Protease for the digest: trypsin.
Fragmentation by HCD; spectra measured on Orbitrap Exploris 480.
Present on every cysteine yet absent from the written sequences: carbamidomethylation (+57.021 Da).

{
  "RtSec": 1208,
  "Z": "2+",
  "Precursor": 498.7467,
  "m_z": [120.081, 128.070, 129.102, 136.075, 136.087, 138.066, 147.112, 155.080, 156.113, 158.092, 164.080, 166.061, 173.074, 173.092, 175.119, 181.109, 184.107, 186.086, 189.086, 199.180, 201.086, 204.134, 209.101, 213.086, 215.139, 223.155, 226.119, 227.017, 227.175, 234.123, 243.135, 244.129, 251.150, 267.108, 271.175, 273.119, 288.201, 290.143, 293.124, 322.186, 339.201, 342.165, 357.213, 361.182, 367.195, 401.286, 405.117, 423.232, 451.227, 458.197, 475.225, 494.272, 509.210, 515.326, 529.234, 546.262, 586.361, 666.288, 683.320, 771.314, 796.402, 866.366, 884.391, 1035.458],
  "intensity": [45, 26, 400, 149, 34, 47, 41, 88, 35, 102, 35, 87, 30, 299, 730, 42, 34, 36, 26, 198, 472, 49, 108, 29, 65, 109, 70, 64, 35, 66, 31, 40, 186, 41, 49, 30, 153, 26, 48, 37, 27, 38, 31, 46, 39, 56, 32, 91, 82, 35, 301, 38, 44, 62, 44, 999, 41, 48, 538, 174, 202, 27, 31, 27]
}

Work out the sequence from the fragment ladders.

For precursor m/z 498.7467 and charge 2+: neutral mass 995.479 Da.

y series, read from the C-terminus, beginning at water plus a proton (19.018):
y1 175.119: +156.101 = R
y2 290.143: +115.024 = D
y3 361.182: +71.039 = A
y4 475.225: +114.043 = N
y5 546.262: +71.037 = A
y6 683.320: +137.058 = H
y7 796.402: +113.082 = L/I
Delta (MH+ - last y): 200.08 = a gap, perhaps A + E

The b series goes from the N-terminus, and its starting value is a proton (1.007):
b2 201.086: +200.079 = a gap, perhaps A + E
b4 451.227: +250.141 = a gap, perhaps H + L/I

Combined: (200.079 Da)LHANADR. These steps give only the mass of each gap. Read L as L or I.

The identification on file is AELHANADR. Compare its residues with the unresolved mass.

Gap 200.079 -> AE (200.080)
Its calculated mass is 995.478 Da, and the precursor gives 995.479.

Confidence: 0.99
Fragment annotation: 158.092 y1-NH3, 173.092 a2, 175.119 y1, 181.109 int(HA-CO), 186.086 int(AN), 201.086 b2, 209.101 int(HA), 215.139 int(EL-CO), 223.155 int(LH-CO), 226.119 b4++, 243.135 int(EL), 251.150 int(LH), 273.119 y2-NH3, 290.143 y2, 322.186 int(LHA), 342.165 y6++, 361.182 y3, 423.232 a4, 451.227 b4, 458.197 y4-NH3, 475.225 y4, 529.234 y5-NH3, 546.262 y5, 666.288 y6-NH3, 683.320 y6, 796.402 y7